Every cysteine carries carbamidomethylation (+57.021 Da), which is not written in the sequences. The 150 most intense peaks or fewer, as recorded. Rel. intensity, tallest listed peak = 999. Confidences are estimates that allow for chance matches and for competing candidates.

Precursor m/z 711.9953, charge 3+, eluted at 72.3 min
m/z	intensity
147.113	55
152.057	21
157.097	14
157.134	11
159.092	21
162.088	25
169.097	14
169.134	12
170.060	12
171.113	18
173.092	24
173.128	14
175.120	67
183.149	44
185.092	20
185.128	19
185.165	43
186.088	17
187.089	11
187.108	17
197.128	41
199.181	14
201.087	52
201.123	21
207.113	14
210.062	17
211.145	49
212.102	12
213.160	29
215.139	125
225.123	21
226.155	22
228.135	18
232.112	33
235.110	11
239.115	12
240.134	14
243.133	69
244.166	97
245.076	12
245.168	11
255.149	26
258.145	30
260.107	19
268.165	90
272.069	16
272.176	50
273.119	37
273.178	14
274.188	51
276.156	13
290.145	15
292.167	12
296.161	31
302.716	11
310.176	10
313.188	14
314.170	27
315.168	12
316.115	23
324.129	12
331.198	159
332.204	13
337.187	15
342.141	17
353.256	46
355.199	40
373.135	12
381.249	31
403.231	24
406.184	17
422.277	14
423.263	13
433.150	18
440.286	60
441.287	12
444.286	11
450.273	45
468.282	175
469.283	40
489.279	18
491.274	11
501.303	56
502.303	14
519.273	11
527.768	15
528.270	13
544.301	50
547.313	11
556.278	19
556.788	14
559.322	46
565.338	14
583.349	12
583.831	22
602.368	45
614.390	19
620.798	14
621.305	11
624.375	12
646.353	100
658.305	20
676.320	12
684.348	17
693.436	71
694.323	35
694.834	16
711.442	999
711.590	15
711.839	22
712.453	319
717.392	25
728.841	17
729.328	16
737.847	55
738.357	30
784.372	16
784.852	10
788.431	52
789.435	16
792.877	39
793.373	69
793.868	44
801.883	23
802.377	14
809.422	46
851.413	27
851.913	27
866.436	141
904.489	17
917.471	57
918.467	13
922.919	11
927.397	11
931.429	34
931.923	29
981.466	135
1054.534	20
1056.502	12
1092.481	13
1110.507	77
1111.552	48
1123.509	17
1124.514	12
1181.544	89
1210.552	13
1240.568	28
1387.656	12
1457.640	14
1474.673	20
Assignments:
m/z 175.120: y1
m/z 273.119: b3
m/z 274.188: y2
m/z 315.168: int VQS
m/z 316.115: int EAD
m/z 324.129: int EGH
m/z 433.150: b4
m/z 489.279: y4
m/z 527.768: y9^2+
m/z 528.270: y9^2+ isotope
m/z 556.278: y10^2+
m/z 602.368: y5
m/z 620.798: y11^2+
m/z 621.305: y11^2+ isotope
m/z 717.392: y6
m/z 728.841: y13-H2O^2+
m/z 729.328: y13-NH3^2+
m/z 737.847: y13^2+
m/z 788.431: y7
m/z 789.435: y7 isotope
m/z 792.877: y14-H2O^2+
m/z 793.373: y14-NH3^2+
m/z 793.868: y14-NH3^2+ isotope
m/z 801.883: y14^2+
m/z 851.413: y15^2+
m/z 851.913: y15^2+ isotope
m/z 917.471: y8
m/z 918.467: y8 isotope
m/z 931.429: y16^2+
m/z 931.923: y16^2+ isotope
m/z 1054.534: y9
m/z 1111.552: y10
m/z 1387.656: y12
m/z 1474.673: y13
Peptide call: SGQCVQSFEGHEADINTVR - high, 99%
Calculated monoisotopic mass: 2132.9545 Da
Mass error: +4.5 ppm
Share of listed intensity explained: 17%
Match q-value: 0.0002
Source protein: Guanine nucleotide-binding protein subunit beta-2 (gpb-2, Q20636)
Location: 244-262
Organism: Caenorhabditis elegans
Measured neutral mass: 2132.964 Da
Order not fixed by the main ion series: S1-Q3, N16-T17
Probable co-eluting peptide: ELAEDGYSGVEVR (2+), giving b2 243.133, b3 314.170, y3 403.231, y5 559.322, y6 646.353, y7 809.422, y8 866.436, y9 981.466, y10 1110.507, y11 1181.544

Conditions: Species listed for the study: Caenorhabditis elegans and Homo sapiens. Protease for the digest: trypsin. Spectra were acquired by HCD fragmentation; the instrument was Q Exactive HF.